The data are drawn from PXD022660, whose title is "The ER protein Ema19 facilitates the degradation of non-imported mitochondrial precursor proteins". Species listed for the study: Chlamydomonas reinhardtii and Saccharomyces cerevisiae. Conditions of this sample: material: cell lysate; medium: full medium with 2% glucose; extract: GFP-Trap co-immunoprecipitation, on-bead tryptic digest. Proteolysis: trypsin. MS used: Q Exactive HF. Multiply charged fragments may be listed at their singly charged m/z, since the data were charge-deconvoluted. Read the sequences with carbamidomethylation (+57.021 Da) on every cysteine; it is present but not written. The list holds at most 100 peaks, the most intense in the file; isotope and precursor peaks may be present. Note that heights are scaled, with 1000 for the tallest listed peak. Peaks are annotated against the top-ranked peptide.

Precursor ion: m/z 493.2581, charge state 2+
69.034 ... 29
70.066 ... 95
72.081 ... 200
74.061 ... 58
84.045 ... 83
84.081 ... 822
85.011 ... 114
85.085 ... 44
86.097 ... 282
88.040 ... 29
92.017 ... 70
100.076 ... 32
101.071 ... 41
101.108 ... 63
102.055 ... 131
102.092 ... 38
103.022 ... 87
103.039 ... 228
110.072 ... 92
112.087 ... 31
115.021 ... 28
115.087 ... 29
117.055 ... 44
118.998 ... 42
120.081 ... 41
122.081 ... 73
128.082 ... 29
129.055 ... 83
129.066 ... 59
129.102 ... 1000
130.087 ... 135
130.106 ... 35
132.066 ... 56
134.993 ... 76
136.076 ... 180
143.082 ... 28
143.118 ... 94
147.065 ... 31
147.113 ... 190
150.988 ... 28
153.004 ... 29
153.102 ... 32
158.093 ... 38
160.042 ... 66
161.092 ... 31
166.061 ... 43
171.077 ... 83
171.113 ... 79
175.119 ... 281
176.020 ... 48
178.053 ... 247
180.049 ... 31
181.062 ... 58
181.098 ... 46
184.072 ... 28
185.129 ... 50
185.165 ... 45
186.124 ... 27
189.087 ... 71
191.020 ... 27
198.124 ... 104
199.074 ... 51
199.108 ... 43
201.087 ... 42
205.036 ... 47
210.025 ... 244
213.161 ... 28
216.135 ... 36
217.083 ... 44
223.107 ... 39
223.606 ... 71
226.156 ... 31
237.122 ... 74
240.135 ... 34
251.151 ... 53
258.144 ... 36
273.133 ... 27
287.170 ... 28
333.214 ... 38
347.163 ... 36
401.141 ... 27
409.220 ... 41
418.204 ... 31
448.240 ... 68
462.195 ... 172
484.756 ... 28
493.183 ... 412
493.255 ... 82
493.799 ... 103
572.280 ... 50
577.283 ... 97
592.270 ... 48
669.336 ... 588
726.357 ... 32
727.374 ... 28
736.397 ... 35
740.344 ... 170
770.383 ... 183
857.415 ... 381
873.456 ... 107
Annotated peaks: {"70.066": "imm(P)", "74.061": "imm(T)", "84.081": "imm(K-NH3)", "85.085": "imm(K-NH3) isotope", "101.108": "a1", "112.087": "imm(R-NH3)", "120.081": "imm(F)", "136.076": "imm(Y)", "158.093": "y1-NH3", "175.119": "y1", "198.124": "b2-H2O", "199.108": "b2-NH3", "216.135": "b2", "409.220": "y3", "493.255": "precursor++", "572.280": "y4", "669.336": "y5", "770.383": "y6", "857.415": "y7"}
Peptide matches:
1. KSTPYSFR (confidence 0.99)
Molecular formula: C45H68N12O13; Theoretical neutral mass: 984.5029 Da; Matched intensity: 32%; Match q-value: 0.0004; Protein: Eukaryotic translation initiation factor 3 subunit A (RPG1, P38249); Location: 867-874; Taxon: Saccharomyces cerevisiae; Observed mass: 984.502 Da; Order taken from the database: S6-F7